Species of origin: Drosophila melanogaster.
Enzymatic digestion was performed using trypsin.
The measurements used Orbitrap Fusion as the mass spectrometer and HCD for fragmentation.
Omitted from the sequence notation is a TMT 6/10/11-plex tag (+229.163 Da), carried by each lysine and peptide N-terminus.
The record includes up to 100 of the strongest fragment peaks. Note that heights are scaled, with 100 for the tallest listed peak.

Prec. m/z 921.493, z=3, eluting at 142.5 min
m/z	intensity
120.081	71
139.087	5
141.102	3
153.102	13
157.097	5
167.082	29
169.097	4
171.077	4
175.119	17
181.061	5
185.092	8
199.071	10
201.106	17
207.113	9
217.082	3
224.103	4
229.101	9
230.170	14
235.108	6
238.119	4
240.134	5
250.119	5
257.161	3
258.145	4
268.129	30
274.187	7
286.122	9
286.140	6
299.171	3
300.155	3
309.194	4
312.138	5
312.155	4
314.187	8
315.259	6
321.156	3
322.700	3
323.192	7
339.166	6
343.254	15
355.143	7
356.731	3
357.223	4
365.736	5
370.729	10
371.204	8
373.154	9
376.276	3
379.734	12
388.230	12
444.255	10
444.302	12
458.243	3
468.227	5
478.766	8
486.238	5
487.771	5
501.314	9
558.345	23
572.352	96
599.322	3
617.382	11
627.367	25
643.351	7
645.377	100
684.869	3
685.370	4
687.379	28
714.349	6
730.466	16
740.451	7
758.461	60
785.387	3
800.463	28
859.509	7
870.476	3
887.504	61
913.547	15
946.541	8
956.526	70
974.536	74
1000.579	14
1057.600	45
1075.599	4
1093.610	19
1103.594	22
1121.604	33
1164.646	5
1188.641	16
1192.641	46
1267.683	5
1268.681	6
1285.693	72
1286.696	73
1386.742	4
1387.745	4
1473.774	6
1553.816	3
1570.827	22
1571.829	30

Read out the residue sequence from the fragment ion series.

Taking the precursor at m/z 921.493 with its charge of 3+, we get a neutral mass of 2761.457 Da.

y ions: C-terminus first, starting mass water plus a proton (19.018):
y1 175.119: +156.101 = R
y2 274.187: +99.068 = V
y3 388.230: +114.043 = N
y4 501.314: +113.084 = L/I
y5 572.352: +71.038 = A
y6 687.379: +115.027 = D
y7 800.463: +113.084 = L/I
y8 913.547: +113.084 = L/I
y9 1000.579: +87.032 = S
y10 1057.600: +57.021 = G
y11 1188.641: +131.041 = M
y12 1285.693: +97.052 = P
y13 1386.742: +101.049 = T
y14 1473.774: +87.032 = S
y15 1570.827: +97.053 = P
Step from the last y ion to MH+: 1191.64 = a stretch that the mass alone does not identify

b ladder from the N-terminus, baseline proton = 1.007:
b1 343.254: +342.247 = L/I with the terminal +229.16
b2 444.302: +101.048 = T
b3 558.345: +114.043 = N
b4 645.377: +87.032 = S
b5 758.461: +113.084 = L/I
b6 887.504: +129.043 = E
b7 974.536: +87.032 = S
b8 1121.604: +147.068 = F
b9 1192.641: +71.037 = A

Answer: the peptide is LTNSIESFAPSTPMGSLLDALNVR, with calculated mass 2761.452 Da. Note that the steps do not separate L from I.

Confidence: confident
Explained peaks:
imm. F 120.081
internal AP-CO 141.102
internal PS-CO 157.097
internal PS-H2O 167.082
internal AP 169.097
y1 175.119
internal PS 185.092
internal ES-H2O 199.071
internal PM-CO 201.106
internal SF-CO 207.113
internal ES 217.082
internal PM 229.101
whole tag 230.170
internal SF 235.108
internal GSL-H2O 240.134
y2-NH3 257.161
internal GSL 258.145
internal PST-H2O 268.129
y2 274.187
internal PMG 286.122
internal PST 286.140
internal ALN 299.171
internal LDA 300.155
a1 315.259
b1 343.254
y3-NH3 371.204
internal PMGS 373.154
y3 388.230
b2 444.302
internal PMGSL 486.238
y4 501.314
b3 558.345
y5 572.352
internal PMGSLL 599.322
a4 617.382
b4-H2O 627.367
y12++ 643.351
b4 645.377
y13-H2O++ 684.869
y13-H2O++ M+1 685.370
y6 687.379
a5 730.466
b5-H2O 740.451
b5 758.461
y7 800.463
a6 859.509
b6-NH3 870.476
b6 887.504
y8 913.547
a7 946.541
b7-H2O 956.526
b7 974.536
y9 1000.579
y10 1057.600
a8 1093.610
b8-H2O 1103.594
b8 1121.604
a9 1164.646
y11 1188.641
b9 1192.641
y12-H2O 1267.683
y12-H2O M+1 1268.681
y12 1285.693
y12 M+1 1286.696
y13 1386.742
y13 M+1 1387.745
y14 1473.774
y15 1570.827
y15 M+1 1571.829